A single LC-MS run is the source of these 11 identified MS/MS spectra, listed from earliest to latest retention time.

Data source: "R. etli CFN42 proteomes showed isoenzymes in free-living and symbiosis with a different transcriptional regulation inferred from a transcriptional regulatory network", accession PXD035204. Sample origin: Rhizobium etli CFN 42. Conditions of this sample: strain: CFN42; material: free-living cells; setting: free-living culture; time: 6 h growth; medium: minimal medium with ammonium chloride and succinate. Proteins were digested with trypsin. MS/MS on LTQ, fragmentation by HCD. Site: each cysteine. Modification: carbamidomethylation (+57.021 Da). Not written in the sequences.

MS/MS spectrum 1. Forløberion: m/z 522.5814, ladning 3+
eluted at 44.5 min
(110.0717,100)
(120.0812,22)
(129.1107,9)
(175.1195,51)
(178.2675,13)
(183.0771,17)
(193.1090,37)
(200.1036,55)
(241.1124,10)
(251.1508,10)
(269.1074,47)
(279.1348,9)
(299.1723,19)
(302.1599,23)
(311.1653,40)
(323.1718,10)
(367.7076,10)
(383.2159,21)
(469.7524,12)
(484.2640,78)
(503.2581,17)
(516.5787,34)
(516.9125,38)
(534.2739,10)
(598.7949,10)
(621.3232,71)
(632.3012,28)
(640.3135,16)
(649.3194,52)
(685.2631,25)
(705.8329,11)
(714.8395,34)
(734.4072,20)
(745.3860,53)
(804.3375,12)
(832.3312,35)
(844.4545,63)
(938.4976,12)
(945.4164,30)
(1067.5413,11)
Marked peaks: imm. H = 110.0717 | y4 = 484.2640 | y5 = 621.3232 | y11^2 = 649.3194 | y1 = 175.1195 | b2 = 269.1074 | y5^2 = 311.1653 | parent-H2O^3 13C = 516.9125 | b7 = 832.3312 | parent-H2O^3 = 516.5787 | y12^2 = 714.8395 | b8 = 945.4164 | b6 = 685.2631 | y5-H2O^2 = 302.1599 | imm. F = 120.0812 | y3 = 383.2159 | y6 = 734.4072 | y11-H2O^2 = 640.3135 | a7 = 804.3375 | y8 = 938.4976 | y8^2 = 469.7524 | y12-H2O^2 = 705.8329 | y9 = 1067.5413 | a2 = 241.1124 | y9^2 = 534.2739 | int(LH) = 251.1508 | y6^2 = 367.7076 | y10^2 = 598.7949
Possible identities:
  HMTEEGFLHTAHR [confident]
Formula: C67H100N22O20S
Calculated monoisotopic mass: 1564.7205 Da
Neutral mass: 1564.722 Da
Likely co-fragmented peptide: AQVLEAEGAR, 2+, precursor 522.28. Ions: b2 = 200.1036 | b3 = 299.1723 | y5 = 503.2581 | y6 = 632.3012 | y7 = 745.3860 | y8 = 844.4545

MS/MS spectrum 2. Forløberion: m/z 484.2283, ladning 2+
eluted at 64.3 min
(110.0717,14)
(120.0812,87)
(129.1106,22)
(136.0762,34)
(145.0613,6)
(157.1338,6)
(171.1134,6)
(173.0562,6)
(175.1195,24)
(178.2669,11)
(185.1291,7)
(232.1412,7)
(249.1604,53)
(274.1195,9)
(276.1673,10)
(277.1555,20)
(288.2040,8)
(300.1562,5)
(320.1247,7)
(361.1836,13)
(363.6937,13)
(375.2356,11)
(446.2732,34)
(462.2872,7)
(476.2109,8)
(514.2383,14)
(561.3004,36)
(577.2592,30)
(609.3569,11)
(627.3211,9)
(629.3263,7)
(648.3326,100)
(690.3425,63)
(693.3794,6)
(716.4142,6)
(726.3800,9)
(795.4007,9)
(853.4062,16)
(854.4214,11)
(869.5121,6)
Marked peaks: y6 = 648.3326 | imm. F = 120.0812 | y5 = 561.3004 | y4 = 446.2732 | y1 = 175.1195 | y3 = 375.2356 | y2 = 276.1673 | y7 = 795.4007 | b3 = 320.1247 | int(AV) = 171.1134 | b2 = 173.0562 | a2 = 145.0613
Possible identities:
  DGFSDAVTR [confident]
Formula: C40H62N12O16
Calculated monoisotopic mass: 966.4407 Da
Neutral mass: 966.442 Da
Likely co-fragmented peptide: LYLTDEGR, 2+, precursor 483.75. Ions: y2 = 232.1412 | b2 = 277.1555 | y3 = 361.1836 | y4 = 476.2109 | y5 = 577.2592 | y6 = 690.3425 | y7 = 853.4062

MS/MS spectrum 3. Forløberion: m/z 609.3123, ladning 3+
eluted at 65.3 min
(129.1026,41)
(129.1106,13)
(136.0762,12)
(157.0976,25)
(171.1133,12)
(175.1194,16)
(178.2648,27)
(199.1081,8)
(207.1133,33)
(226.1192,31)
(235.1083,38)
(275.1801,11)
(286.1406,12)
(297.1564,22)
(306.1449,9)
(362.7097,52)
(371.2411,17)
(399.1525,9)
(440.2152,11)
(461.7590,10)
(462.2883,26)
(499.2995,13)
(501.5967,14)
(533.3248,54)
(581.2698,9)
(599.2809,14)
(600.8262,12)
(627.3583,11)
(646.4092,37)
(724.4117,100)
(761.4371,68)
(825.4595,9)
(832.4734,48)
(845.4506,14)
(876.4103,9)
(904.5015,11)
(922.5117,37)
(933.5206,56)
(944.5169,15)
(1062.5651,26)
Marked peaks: y6 = 724.4117 | y6^2 = 362.7097 | b2 = 235.1083 | y8 = 922.5117 | a2 = 207.1133 | y10-H2O = 1062.5651 | int(APQ) = 297.1564 | y3 = 371.2411 | y1 = 175.1194 | y4 = 499.2995 | int(SPT) = 286.1406 | imm. Y = 136.0762 | y5 = 627.3583 | y8-H2O = 904.5015 | y8^2 = 461.7590 | y7 = 825.4595 | b3 = 306.1449
Possible identities:
  AYAPQASGASPTPQQPVR [confident]
Formula: C79H124N24O26
Calculated monoisotopic mass: 1824.9119 Da
Neutral mass: 1824.915 Da

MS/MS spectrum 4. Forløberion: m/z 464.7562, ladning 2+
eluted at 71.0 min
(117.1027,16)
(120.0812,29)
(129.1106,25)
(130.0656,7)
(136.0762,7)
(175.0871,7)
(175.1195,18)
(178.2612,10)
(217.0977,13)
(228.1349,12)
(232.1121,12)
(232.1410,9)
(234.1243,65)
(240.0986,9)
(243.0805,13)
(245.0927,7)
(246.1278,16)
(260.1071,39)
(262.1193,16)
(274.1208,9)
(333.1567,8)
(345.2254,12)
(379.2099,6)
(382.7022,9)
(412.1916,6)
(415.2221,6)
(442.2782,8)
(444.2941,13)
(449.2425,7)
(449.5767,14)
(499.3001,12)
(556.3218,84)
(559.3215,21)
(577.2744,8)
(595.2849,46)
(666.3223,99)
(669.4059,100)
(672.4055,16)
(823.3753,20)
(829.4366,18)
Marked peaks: y7 = 669.4059 | y6 = 556.3218 | b2 = 260.1071 | y1 = 175.1195 | y8 = 829.4366 | y3 = 345.2254 | int(LGG) = 228.1349 | y5 = 499.3001 | a2 = 232.1121 | y2 = 232.1410 | y4 = 442.2782 | y8^2 = 415.2221
Possible identities:
  VCLGGPIGR [confident]
Formula: C39H69N13O11S
Calculated monoisotopic mass: 927.4960 Da
Neutral mass: 927.498 Da

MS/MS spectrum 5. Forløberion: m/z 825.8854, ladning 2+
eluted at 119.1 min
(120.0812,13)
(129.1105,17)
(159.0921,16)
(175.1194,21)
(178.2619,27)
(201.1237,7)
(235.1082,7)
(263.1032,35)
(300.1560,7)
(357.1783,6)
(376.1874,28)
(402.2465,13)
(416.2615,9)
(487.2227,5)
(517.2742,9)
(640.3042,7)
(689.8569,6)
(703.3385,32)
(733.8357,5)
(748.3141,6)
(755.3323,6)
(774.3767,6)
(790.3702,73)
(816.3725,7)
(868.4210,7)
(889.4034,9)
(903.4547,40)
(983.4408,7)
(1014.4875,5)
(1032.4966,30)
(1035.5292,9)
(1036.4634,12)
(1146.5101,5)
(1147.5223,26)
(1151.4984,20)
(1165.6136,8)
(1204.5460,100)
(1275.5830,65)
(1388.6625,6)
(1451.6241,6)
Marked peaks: y11 = 1204.5460 | y7 = 790.3702 | y12 = 1275.5830 | y8 = 903.4547 | b2 = 263.1032 | y6 = 703.3385 | y9 = 1032.4966 | b3 = 376.1874 | y10 = 1147.5223 | y1 = 175.1194 | imm. F = 120.0812 | y3 = 402.2465 | y4 = 517.2742 | a2 = 235.1082 | int(LS) = 201.1237 | int(DIA) = 300.1560 | y13 = 1388.6625 | b7 = 748.3141 | int(DIAG) = 357.1783 | y9-H2O = 1014.4875
Possible identities:
  FDIAGDELSGEDQVR [confident]
Formula: C69H107N19O28
Calculated monoisotopic mass: 1649.7533 Da
Neutral mass: 1649.756 Da

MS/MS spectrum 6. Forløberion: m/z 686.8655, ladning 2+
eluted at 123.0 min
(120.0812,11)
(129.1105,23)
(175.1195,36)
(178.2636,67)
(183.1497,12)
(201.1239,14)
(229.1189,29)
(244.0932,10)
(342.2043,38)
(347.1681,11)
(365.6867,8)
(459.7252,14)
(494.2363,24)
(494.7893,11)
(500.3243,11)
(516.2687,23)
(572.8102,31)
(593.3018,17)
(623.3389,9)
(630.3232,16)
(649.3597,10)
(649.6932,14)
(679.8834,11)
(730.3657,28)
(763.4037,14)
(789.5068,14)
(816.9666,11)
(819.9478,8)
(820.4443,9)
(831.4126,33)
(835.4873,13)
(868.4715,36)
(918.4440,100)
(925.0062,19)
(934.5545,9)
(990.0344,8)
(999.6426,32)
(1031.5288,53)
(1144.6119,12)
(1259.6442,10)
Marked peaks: y8 = 918.4440 | y9 = 1031.5288 | b3 = 342.2043 | y1 = 175.1195 | y7 = 831.4126 | y10^2 = 572.8102 | b2 = 229.1189 | y6 = 730.3657 | y4 = 494.2363 | y9^2 = 516.2687 | y5 = 593.3018 | y11^2 = 630.3232 | a2 = 201.1239 | y8^2 = 459.7252 | y10 = 1144.6119 | y3 = 347.1681 | imm. F = 120.0812 | y11 = 1259.6442 | y6^2 = 365.6867
Possible identities:
  IDILSTHVFGDR [confident]
Formula: C61H97N17O19
Calculated monoisotopic mass: 1371.7147 Da
Neutral mass: 1371.716 Da

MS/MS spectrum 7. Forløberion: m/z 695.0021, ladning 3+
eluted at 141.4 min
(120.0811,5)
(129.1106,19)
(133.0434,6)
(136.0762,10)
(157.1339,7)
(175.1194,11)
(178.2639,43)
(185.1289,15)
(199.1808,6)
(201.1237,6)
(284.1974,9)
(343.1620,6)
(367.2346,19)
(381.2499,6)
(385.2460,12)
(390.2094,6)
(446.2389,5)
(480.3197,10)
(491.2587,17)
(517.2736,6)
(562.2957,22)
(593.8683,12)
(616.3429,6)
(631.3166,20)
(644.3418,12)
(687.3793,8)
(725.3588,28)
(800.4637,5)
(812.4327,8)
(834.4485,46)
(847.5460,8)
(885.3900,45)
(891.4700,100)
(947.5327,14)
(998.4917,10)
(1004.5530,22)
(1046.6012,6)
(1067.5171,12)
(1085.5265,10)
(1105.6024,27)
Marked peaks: y7 = 885.3900 | y6 = 725.3588 | y5 = 562.2957 | y4 = 491.2587 | b6 = 644.3418 | b11-H2O = 1067.5171 | y1 = 175.1194 | imm. Y = 136.0762 | b11 = 1085.5265 | b10 = 998.4917 | b8 = 812.4327 | a6 = 616.3429 | y3 = 390.2094 | imm. C(cam) = 133.0434 | imm. F = 120.0811
Possible identities:
  FPNLTAPAADSICYATTNR [confident]
Formula: C90H139N25O30S
Calculated monoisotopic mass: 2081.9840 Da
Neutral mass: 2081.984 Da

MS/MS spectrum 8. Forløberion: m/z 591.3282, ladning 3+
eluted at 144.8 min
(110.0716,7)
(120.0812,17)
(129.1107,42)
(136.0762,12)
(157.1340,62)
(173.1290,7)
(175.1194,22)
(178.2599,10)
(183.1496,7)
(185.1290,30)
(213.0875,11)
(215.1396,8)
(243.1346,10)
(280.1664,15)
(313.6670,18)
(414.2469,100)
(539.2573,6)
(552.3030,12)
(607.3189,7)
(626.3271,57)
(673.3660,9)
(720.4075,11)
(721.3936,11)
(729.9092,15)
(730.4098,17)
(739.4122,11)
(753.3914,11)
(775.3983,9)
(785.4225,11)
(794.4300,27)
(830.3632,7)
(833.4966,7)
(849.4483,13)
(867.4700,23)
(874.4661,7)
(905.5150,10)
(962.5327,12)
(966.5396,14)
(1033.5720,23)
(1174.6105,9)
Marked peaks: y4 = 414.2469 | a2 = 157.1340 | y6 = 626.3271 | b2 = 185.1290 | y14^2 = 794.4300 | y8 = 867.4700 | b9 = 1033.5720 | y1 = 175.1194 | y6^2 = 313.6670 | y13^2 13C = 730.4098 | y13^2 = 729.9092 | y9 = 966.5396 | y10^2 = 552.3030 | y7 = 739.4122 | y14-H2O^2 = 785.4225 | int(PD) = 213.0875 | b8 = 905.5150 | int(LE) = 243.1346 | y12^2 = 673.3660 | int(LE-CO) = 215.1396 | imm. H = 110.0716
Possible identities:
  ALELLEHVQIPDPAAR [confident]
Formula: C79H130N22O24
Calculated monoisotopic mass: 1770.9628 Da
Neutral mass: 1770.963 Da

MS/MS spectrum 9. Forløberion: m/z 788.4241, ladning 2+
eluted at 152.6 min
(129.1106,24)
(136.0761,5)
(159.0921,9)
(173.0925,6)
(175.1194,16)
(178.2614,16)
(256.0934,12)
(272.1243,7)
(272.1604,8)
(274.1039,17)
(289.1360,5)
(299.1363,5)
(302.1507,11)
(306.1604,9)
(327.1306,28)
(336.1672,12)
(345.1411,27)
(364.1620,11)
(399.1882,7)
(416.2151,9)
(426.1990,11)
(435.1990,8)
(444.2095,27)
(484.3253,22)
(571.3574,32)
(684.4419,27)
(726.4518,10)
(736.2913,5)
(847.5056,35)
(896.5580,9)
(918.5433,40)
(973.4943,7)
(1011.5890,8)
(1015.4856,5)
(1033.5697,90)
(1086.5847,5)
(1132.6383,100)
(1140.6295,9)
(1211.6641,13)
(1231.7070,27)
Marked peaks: y10 = 1132.6383 | y9 = 1033.5697 | y8 = 918.5433 | y7 = 847.5056 | y5 = 571.3574 | b4-H2O = 327.1306 | y6 = 684.4419 | y11 = 1231.7070 | b4 = 345.1411 | b5 = 444.2095 | y4 = 484.3253 | b3 = 274.1039 | y1 = 175.1194 | b3-H2O = 256.0934 | b5-H2O = 426.1990 | a5 = 416.2151 | int(TAV) = 272.1604 | int(TA) = 173.0925 | imm. Y = 136.0761
Possible identities:
  GDTAVVDAYLSPVLR [confident]
Formula: C70H114N18O23
Calculated monoisotopic mass: 1574.8304 Da
Neutral mass: 1574.834 Da

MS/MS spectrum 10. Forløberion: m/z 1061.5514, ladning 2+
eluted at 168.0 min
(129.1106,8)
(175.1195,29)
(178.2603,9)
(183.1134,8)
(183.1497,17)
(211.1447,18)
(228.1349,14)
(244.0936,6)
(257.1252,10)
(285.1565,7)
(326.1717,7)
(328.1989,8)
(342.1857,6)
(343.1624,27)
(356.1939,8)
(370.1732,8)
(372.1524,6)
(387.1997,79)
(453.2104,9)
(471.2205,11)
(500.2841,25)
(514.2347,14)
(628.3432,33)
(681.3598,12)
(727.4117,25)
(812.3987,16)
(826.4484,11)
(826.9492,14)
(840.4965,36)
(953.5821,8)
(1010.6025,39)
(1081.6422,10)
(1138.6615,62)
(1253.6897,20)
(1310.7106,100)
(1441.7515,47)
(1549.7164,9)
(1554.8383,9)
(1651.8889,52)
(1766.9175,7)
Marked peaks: y13 = 1310.7106 | y3 = 387.1997 | y11 = 1138.6615 | y16 = 1651.8889 | y14 = 1441.7515 | y9 = 1010.6025 | y7 = 840.4965 | y5 = 628.3432 | y1 = 175.1195 | int(VGAD) = 343.1624 | y4 = 500.2841 | y6 = 727.4117 | y12 = 1253.6897 | int(PL) = 211.1447 | int(PL-CO) = 183.1497 | b9 = 812.3987 | b3 = 228.1349 | y16^2 13C = 826.9492 | int(PLMGD) = 514.2347 | b8 = 681.3598 | y16^2 = 826.4484 | b6 = 471.2205 | y10 = 1081.6422 | b6-H2O = 453.2104 | y15 = 1554.8383 | a5 = 328.1989 | y8 = 953.5821 | y3-NH3 = 370.1732 | b5 = 356.1939 | int(DPL) = 326.1717 | b4 = 285.1565 | y17 = 1766.9175 | int(PLM) = 342.1857 | int(GAD) = 244.0936
Possible identities:
  GAVGADPLMGDGAGILVQIPDR [confident]
Formula: C91H152N26O30S
Calculated monoisotopic mass: 2121.0888 Da
Neutral mass: 2121.088 Da

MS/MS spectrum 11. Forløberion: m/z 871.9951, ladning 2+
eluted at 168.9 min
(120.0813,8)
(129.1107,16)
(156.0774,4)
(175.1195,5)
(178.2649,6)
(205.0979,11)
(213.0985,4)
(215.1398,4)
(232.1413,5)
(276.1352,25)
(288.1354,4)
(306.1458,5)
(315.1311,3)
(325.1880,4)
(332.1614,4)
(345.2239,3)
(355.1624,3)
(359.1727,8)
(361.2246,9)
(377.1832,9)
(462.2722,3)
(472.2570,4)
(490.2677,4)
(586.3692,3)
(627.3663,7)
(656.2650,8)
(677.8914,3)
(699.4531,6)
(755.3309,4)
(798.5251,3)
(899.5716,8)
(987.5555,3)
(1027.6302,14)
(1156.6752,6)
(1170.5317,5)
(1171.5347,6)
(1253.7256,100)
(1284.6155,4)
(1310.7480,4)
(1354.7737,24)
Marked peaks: y12 = 1253.7256 | b3 = 276.1352 | y13 = 1354.7737 | y10 = 1027.6302 | b2 = 205.0979 | imm. F = 120.0813 | y8 = 899.5716 | y12^2 = 627.3663 | y11 = 1156.6752 | y6 = 699.4531 | y1 = 175.1195 | y2 = 232.1413 | int(IT) = 215.1398 | b5 = 490.2677 | b5-H2O = 472.2570 | y13^2 = 677.8914 | y7 = 798.5251 | int(PEGA) = 355.1624 | a5 = 462.2722 | y3 = 345.2239 | y5 = 586.3692
Possible identities:
  FGAITPEGATVLQIIGR [confident]
Formula: C79H131N21O23
Calculated monoisotopic mass: 1741.9727 Da
Neutral mass: 1741.976 Da